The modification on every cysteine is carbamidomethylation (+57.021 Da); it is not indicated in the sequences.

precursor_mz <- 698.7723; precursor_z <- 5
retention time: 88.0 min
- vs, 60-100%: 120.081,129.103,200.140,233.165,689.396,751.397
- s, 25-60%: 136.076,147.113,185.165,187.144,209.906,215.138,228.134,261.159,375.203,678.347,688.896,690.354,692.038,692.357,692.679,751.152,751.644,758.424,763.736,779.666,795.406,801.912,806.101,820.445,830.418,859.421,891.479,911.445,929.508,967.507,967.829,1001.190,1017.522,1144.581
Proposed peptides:
* IFNITDNAAIKPGTPLYAAHFRPGQYVDVTAK as its M+1 isotope [0.75]
* IFNITDNAAIKPGTPLYAAHFRPGQ[Deamidated]YVDVTAK [0.10]
* other [0.15]
Protein: Large ribosomal subunit protein uL3m (MRPL3, P09001)
Residues: 178-209
Taxon: Homo sapiens
Neutral mass: 3488.825 Da (M+1 peak)
What each peak is (first sequence): 120.08 (Imm-F), 129.10 (y1-H2O), 136.08 (Imm-Y), 147.11 (y1), 200.14 (y2-H2O), 233.17 (a2), 261.16 (b2), 375.20 (b3), 678.35 (y18 3+), 806.10 (y22 3+), 830.42 (y15 2+), 967.51 (y27 3+), 1001.19 (y28 3+), 1144.58 (y21 2+)

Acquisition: Taxonomy: Homo sapiens. Proteins were subjected to digestion with trypsin. Fragmentation was done with HCD.